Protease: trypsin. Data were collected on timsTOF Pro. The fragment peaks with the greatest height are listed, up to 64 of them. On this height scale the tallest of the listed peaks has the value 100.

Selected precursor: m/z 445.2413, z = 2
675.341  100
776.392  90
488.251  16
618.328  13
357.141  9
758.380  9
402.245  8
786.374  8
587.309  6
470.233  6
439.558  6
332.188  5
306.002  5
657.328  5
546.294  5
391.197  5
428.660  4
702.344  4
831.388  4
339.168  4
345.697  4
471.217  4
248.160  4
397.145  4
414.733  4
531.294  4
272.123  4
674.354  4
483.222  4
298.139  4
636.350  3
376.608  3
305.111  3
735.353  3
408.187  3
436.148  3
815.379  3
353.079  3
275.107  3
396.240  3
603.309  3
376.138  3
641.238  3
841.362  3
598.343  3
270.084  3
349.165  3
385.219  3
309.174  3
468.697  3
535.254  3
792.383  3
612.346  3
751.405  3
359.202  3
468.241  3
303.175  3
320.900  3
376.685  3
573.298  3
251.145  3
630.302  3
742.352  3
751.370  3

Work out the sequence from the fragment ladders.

Precursor neutral mass is 888.468 Da (m/z 445.2413, charge state 2+).

The y ladder begins at 19.018 (water plus a proton) and is read from the C-terminus:
y? 303.175: +284.157 = a gap consistent with Q + R
y? 402.245: +99.070 = V
y? 531.294: +129.049 = E
y? 618.328: +87.034 = S
y? 675.341: +57.013 = G
y? 776.392: +101.051 = T
Between the last y ion and the whole peptide (MH+): 113.08 = L/I

That gives LTGSEV{284.157}; these steps do not settle the rest. Read L as L or I.

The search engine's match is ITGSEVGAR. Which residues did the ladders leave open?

Gap 284.157 -> GAR (284.160)
Peptide mass: 888.466 Da (calculated).

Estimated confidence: 99%
Peaks accounted for:
- y3, 303.175
- y4, 402.245
- y5, 531.294
- y6, 618.328
- y7, 675.341
- y8, 776.392
- b6, 587.309
- y4-NH3, 385.219
- y7-H2O, 657.328
- y8-H2O, 758.380
- b5-H2O, 470.233